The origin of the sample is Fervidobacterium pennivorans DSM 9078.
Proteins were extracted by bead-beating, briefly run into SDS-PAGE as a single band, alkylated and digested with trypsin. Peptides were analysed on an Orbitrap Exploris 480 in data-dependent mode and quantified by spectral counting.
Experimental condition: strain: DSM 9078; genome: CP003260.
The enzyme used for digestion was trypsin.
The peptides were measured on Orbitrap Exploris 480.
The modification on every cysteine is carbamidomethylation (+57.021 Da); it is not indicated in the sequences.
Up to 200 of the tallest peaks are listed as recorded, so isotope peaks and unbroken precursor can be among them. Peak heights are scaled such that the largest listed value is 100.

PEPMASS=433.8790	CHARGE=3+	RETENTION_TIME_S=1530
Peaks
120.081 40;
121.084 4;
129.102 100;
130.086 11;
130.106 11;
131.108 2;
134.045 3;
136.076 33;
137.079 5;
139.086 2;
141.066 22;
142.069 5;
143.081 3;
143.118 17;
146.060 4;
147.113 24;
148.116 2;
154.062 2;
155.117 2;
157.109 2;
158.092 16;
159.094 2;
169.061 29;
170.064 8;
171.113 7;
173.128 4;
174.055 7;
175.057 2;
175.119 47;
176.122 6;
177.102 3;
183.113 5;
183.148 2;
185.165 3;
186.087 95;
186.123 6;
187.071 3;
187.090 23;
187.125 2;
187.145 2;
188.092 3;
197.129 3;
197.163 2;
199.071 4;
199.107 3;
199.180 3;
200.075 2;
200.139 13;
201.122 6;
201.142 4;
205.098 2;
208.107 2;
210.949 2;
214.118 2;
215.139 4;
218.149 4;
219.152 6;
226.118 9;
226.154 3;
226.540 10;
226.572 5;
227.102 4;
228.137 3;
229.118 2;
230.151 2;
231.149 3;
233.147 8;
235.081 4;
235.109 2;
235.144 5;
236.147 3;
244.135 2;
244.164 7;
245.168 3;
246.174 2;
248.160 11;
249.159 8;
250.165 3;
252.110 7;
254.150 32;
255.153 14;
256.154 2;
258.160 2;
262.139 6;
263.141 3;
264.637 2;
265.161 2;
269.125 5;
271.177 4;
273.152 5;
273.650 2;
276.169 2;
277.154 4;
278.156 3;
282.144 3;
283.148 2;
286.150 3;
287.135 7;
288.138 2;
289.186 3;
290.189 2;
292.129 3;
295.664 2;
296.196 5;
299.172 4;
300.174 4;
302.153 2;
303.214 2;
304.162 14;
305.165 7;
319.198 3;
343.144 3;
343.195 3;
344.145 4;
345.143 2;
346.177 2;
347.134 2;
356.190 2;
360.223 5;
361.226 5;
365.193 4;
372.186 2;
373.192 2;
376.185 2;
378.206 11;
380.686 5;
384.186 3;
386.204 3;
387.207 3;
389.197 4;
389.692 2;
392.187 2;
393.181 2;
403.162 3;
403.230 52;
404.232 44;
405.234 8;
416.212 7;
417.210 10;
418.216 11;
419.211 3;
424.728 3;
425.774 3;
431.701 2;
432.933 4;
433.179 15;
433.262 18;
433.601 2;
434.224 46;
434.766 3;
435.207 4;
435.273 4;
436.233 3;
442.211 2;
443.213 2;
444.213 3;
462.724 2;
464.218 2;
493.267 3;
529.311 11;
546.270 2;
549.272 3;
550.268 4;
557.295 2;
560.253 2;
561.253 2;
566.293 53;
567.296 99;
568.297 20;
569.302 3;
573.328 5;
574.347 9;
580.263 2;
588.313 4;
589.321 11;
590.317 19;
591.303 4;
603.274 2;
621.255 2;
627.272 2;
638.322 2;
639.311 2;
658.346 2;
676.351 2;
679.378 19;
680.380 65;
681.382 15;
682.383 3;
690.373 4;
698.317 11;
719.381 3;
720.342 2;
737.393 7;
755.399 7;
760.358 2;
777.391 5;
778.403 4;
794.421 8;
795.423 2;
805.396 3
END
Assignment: none found